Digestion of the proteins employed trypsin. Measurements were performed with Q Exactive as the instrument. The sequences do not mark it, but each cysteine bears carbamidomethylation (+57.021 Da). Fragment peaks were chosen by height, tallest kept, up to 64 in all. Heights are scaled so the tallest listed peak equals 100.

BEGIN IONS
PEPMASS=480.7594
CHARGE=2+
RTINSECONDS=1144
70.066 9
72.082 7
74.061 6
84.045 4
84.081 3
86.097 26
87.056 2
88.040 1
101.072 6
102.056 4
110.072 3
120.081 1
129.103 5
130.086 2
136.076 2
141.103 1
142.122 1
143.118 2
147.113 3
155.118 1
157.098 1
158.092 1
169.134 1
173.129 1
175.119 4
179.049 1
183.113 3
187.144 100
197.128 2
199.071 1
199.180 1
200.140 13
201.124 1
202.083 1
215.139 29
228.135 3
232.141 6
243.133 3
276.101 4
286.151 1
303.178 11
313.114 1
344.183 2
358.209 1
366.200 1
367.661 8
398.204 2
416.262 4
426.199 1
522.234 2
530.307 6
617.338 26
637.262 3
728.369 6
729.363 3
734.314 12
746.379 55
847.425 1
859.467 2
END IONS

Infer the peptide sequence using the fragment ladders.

The precursor, m/z 480.7594 with charge state 2+, has neutral mass 959.504 Da.

y fragments, read from the C-terminus, starting with one water and one proton (19.018):
y1 175.119: +156.101 = R
y2 232.141: +57.022 = G
y3 303.178: +71.037 = A
y4 416.262: +113.084 = L/I
y5 530.307: +114.045 = N
y6 617.338: +87.031 = S
y7 746.379: +129.041 = E
y8 859.467: +113.088 = L/I
MH+ minus the last y ion: 101.04 = T

b-ion series, N-terminus onward, starting at 1.007 (a proton):
b2 215.139: +214.132 = a gap consistent with L/I + T
b3 344.183: +129.044 = E

We match the spectrum to TLESNIAGR, calculated mass 959.504 Da. These steps cannot tell L from I.

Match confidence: secure
Interpreted peaks: 74.061 (a1+), 84.045 (E-H2O immonium), 86.097 (L/I immonium), 87.056 (N immonium), 102.056 (E immonium), 158.092 (y1-NH3+), 175.119 (y1+), 187.144 (a2+), 197.128 (b2-H2O+), 200.140 (int. NI-CO), 202.083 (int. SN), 215.139 (b2+), 228.135 (int. NI), 232.141 (y2+), 243.133 (int. LE), 286.151 (y3-NH3+), 303.178 (y3+), 344.183 (b3+), 416.262 (y4+), 530.307 (y5+), 617.338 (y6+), 728.369 (y7-H2O+), 729.363 (y7-H2O+ isotope), 746.379 (y7+), 859.467 (y8+)